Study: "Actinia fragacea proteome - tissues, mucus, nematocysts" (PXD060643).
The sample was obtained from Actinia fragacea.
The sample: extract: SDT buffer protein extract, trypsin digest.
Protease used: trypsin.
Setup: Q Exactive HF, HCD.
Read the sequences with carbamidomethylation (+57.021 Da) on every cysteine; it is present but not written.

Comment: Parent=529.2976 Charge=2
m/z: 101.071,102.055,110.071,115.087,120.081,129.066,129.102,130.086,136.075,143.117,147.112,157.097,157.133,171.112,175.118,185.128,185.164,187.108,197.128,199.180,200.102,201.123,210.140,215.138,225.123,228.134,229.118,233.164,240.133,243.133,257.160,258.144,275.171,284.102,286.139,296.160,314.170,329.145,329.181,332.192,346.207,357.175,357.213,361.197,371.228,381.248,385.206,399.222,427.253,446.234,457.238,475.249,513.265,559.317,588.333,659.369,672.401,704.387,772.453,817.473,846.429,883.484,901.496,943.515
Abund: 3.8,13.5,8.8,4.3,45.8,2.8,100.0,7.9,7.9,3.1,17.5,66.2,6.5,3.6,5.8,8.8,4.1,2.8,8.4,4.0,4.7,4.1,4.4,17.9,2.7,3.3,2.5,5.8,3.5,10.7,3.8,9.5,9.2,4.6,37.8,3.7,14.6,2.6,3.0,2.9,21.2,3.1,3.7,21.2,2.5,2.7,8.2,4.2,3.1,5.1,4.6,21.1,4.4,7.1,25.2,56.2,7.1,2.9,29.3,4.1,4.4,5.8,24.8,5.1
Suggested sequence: GVEIALEAQK (99%)
PTMs: none | Elemental formula: C46H80N12O16 | Calculated mass: 1056.5815 Da | Precursor error: -0.8 ppm | Matched intensity: 74% | Bonds covered: 8 of 9 | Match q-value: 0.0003 | From protein: Serine hydroxymethyltransferase (LOC116295461, A0A6P8HUZ8) | Location: 441-450 | Precursor neutral mass: 1056.581 Da | Order taken from the database: G1-V2
Annotation: 147.112 (y1), 275.171 (y2), 346.207 (y3), 475.249 (y4), 588.333 (y5), 659.369 (y6), 772.453 (y7), 901.496 (y8), 157.097 (b2), 286.139 (b3), 399.222 (b4), 130.086 (y1-NH3), 257.160 (y2-H2O), 329.181 (y3-NH3), 457.238 (y4-H2O), 883.484 (y8-H2O), 129.102 (a2), 258.144 (a3), 371.228 (a4), 157.133 (int IA-CO), 185.128 (int IA), 200.102 (int AQ), 201.123 (int VE-CO), 215.138 (int EI-CO), 225.123 (int EI-H2O), 229.118 (int VE), 243.133 (int EI), 296.160 (int EIA-H2O), 314.170 (int EIA), 329.145 (int EAQ), 385.206 (int ALEA), 427.253 (int EIAL), 101.071 (imm Q), 102.055 (imm E)